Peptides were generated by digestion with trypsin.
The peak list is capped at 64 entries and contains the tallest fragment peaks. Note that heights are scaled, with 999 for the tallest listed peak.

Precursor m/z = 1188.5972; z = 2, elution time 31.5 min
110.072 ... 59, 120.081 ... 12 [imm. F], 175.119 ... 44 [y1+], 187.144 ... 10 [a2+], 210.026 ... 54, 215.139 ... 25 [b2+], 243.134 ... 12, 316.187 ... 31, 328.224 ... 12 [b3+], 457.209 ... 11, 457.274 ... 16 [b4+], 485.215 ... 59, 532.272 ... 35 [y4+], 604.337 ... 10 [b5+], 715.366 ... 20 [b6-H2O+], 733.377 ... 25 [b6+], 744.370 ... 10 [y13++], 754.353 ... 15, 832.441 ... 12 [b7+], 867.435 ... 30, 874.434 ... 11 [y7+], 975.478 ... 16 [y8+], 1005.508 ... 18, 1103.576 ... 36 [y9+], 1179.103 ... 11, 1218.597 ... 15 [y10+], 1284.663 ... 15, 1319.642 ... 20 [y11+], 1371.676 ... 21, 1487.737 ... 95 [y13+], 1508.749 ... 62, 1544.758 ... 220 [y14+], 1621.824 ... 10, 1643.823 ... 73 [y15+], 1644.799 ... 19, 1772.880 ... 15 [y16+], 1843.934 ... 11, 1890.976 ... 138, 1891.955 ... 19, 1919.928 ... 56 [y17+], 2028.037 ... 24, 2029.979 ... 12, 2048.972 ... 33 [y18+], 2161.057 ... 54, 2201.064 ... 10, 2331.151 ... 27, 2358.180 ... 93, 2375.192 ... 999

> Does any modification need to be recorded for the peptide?
No modifications to list.

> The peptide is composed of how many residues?
21 amino acid residues.

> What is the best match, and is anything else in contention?
  TLLEFEVGPATDKTNLDELDR | secure

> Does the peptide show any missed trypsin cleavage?
Missed cleavages: 1; C-terminal to K13.

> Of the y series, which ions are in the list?
y1, y4, y7, y8, y9, y10, y11, y13, y14, y15, y16, y17 and y18.